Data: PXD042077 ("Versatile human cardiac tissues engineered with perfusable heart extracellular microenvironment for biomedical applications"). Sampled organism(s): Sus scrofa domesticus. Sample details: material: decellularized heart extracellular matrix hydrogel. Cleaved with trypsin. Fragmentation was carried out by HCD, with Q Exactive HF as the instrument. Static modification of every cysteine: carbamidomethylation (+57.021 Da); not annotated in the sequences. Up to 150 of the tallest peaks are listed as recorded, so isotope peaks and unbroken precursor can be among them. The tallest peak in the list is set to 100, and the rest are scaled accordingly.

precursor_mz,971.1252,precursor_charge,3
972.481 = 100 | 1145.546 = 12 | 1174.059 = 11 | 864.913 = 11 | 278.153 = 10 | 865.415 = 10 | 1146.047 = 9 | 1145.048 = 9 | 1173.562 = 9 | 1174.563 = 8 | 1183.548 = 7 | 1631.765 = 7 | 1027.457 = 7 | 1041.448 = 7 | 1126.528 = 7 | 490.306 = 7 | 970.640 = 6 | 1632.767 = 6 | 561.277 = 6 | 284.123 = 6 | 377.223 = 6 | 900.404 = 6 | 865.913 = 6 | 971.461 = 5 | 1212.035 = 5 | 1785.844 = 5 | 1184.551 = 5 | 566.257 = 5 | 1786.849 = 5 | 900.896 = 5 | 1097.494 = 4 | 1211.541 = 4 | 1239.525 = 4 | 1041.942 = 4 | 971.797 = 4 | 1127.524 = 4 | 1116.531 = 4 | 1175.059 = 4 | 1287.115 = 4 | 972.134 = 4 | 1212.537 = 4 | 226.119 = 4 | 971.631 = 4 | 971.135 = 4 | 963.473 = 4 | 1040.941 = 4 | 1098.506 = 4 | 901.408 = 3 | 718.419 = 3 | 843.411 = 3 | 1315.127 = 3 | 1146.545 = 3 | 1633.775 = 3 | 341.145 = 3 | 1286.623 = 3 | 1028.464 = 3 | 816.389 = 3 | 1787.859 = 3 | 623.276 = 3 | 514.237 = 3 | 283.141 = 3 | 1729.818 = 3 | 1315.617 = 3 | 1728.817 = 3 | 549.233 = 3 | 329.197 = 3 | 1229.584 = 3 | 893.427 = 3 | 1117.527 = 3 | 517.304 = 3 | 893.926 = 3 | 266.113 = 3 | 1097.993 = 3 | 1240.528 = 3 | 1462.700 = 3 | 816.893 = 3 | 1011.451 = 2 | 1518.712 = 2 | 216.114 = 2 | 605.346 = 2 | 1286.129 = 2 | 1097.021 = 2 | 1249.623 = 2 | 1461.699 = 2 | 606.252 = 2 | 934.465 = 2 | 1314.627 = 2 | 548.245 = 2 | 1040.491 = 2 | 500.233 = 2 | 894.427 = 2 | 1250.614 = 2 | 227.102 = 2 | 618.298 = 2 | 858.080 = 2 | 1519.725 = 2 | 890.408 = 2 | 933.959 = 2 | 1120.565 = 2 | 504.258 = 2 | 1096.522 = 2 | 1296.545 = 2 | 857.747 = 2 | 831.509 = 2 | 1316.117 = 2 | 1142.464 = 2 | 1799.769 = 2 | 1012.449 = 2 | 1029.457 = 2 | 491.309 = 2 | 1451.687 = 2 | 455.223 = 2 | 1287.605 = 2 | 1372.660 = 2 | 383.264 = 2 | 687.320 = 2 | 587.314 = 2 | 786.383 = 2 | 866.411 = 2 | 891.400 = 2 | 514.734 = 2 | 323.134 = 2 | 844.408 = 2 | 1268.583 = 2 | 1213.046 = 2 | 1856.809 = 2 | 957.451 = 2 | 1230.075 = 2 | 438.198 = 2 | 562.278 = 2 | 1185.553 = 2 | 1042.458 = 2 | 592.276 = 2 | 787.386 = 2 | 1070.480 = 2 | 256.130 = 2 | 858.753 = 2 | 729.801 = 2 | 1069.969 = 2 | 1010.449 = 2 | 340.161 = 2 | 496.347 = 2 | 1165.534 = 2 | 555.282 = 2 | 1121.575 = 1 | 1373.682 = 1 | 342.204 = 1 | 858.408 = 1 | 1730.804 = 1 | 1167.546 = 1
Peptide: GPEGPQGPP(+15.99)GHVGPP(+15.99)GPDECEILDIVMK
Match confidence: favoured
Alternatives: nothing close
Annotation: 226.12: int(PQ); 227.10: int(PE); 256.13: a3; 266.11: b3-H2O; 278.15: y2; 283.14: int(GPQ); 284.12: b3; 323.13: b4-H2O; 340.16: int(GPQG); 341.15: b4; 342.20: int(ILD); 377.22: y3; 438.20: b5; 490.31: y4; 491.31: y4 iso1; 504.26: int(PP(+15.99)GHV); 514.24: b11²⁺; 514.73: b11²⁺ iso1; 548.25: b6-H2O; 549.23: b6-NH3; 561.28: int(PP(+15.99)GHVG); 562.28: int(PP(+15.99)GHVG) iso1; 566.26: b6; 587.31: y5-H2O; 592.28: b13²⁺; 606.25: b7-NH3; 623.28: b7; 718.42: y6; 816.39: y14²⁺; 816.89: y14²⁺ iso1; 831.51: y7; 864.91: y15²⁺; 865.42: y15²⁺ iso1; 865.91: y15²⁺ iso2; 866.41: y15²⁺ iso3; 890.41: b10; 893.43: y16²⁺; 893.93: y16²⁺ iso1; 894.43: y16²⁺ iso2; 933.96: y17-H2O²⁺; 934.47: y17-H2O²⁺ iso1; 1010.45: b11-NH3; 1027.46: b11; 1028.46: b11 iso1; 1040.94: b21²⁺; 1041.45: b21²⁺ iso1; 1041.94: b21²⁺ iso2; 1096.52: y20²⁺; 1097.02: y20²⁺ iso1; 1097.49: b22²⁺; 1097.99: b22²⁺ iso1; 1120.57: y9; 1121.58: y9 iso1; 1126.53: b12; 1127.52: b12 iso1; 1145.05: y21²⁺; 1145.55: y21²⁺ iso1; 1146.05: y21²⁺ iso2; 1146.55: y21²⁺ iso3; 1165.53: b13-H2O; 1173.56: y22²⁺; 1174.06: y22²⁺ iso1; 1174.56: y22²⁺ iso2; 1175.06: y22²⁺ iso3; 1183.55: b13; 1184.55: b13 iso1; 1185.55: b13 iso2; 1211.54: b24²⁺; 1212.04: b24²⁺ iso1; 1212.54: b24²⁺ iso2; 1213.05: b24²⁺ iso3; 1249.62: y10; 1286.13: y24²⁺; 1286.62: y24²⁺ iso1; 1287.12: y24²⁺ iso2; 1287.61: y24²⁺ iso3; 1314.63: y25²⁺; 1315.13: y25²⁺ iso1; 1315.62: y25²⁺ iso2; 1316.12: y25²⁺ iso3; 1461.70: y12; 1462.70: y12 iso1; 1518.71: y13; 1519.73: y13 iso1; 1631.77: y14; 1632.77: y14 iso1; 1633.78: y14 iso2; 1728.82: y15; 1729.82: y15 iso1; 1785.84: y16; 1786.85: y16 iso1; 1787.86: y16 iso2